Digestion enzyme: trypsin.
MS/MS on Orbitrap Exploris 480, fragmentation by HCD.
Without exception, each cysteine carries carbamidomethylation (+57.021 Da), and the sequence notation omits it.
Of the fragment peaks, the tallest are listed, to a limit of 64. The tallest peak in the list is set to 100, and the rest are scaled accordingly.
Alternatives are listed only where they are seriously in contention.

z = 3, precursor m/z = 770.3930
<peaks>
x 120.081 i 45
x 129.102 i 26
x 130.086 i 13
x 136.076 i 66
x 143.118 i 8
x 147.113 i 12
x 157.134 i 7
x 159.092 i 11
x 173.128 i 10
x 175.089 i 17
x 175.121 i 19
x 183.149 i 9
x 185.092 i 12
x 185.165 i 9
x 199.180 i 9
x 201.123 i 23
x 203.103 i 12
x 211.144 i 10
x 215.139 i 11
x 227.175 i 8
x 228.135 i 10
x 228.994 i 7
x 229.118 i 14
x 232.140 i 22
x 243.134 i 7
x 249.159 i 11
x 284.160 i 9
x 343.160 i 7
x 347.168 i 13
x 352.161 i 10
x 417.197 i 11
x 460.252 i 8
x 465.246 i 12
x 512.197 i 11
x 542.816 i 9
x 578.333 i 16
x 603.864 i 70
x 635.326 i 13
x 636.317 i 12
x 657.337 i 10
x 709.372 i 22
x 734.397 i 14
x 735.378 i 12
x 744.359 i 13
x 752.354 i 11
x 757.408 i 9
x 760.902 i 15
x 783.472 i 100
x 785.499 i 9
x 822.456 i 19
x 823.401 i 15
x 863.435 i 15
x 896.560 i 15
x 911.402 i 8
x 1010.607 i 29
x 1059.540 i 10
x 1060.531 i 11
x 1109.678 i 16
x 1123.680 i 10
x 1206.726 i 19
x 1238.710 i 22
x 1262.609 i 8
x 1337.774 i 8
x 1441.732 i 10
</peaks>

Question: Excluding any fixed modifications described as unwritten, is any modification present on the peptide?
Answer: Negative.

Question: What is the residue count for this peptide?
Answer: The peptide has 20 residues.

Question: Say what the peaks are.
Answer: imm(F) (120.081) | b6 (709.372) | b7 (822.456) | y1 (175.121) | b5 (578.333) | y7 (863.435) | y6 (734.397) | y5 (635.326) | y13++ (744.359) | b4 (465.246) | b3 (352.161) | b8++ (460.252)

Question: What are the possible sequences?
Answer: DVHLLMLPPDSDLEVNAFQR - 0.99

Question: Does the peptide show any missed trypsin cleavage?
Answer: Missed sites: 0.

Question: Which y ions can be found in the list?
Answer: y1, y5, y6, y7 and y13.

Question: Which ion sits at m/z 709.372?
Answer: The ion at m/z 709.372 is b6, corresponding to the first 6 residues (DVHLLM), charge 1+.